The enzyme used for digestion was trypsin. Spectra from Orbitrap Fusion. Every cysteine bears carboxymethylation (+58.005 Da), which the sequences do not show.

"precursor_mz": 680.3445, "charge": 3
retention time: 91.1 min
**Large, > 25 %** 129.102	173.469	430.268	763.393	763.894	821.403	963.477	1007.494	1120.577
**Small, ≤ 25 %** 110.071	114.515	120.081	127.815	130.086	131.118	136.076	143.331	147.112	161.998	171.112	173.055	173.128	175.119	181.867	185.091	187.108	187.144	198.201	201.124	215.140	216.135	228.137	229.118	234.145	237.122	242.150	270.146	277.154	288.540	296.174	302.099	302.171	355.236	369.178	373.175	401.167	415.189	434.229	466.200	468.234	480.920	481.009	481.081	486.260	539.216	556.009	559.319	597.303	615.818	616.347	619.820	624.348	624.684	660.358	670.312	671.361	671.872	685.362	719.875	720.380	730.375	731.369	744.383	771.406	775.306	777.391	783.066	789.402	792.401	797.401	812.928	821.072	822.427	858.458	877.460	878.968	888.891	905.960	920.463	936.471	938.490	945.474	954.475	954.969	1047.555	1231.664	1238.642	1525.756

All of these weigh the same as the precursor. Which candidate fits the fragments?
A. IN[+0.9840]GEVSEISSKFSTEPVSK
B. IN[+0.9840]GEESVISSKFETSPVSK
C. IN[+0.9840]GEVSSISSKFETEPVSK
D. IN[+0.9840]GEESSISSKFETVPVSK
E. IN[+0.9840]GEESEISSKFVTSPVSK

The answer is IN[+0.9840]GEVSSISSKFETEPVSK, option C. b and y ions matched to peaks: 14 for A, 9 for B, 18 for C, 9 for D and 9 for E.

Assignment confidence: 0.99
Identified fragments: y18^2+ = 963.477 | y14^2+ 13C = 763.894 | y4 = 430.268 | y14^2+ = 763.393 | y1-18 = 129.102 | y2 = 234.145 | y8 = 936.471 | internal N[+0.9840]GE = 302.099 | y15^2+ = 812.928 | y17^2+ = 905.960 | y18-17^2+ = 954.969 | y11 = 1238.642 | internal N[+0.9840]GEV = 401.167 | y1 = 147.112 | y7 = 789.402 | y6 = 660.358 | imm. F = 120.081 | b2 = 229.118 | y13^2+ = 719.875 | y2-18 = 216.135 | a2 = 201.124 | y18-18^2+ = 954.475 | internal GEVS = 373.175 | y9-17 = 1047.555 | b7-18 = 670.312 | y1-17 = 130.086 | y11^2+ = 619.820 | y16^2+ = 877.460 | b4 = 415.189 | y14 = 1525.756 | y5 = 559.319 | internal N[+0.9840]G = 173.055 | internal VS = 187.108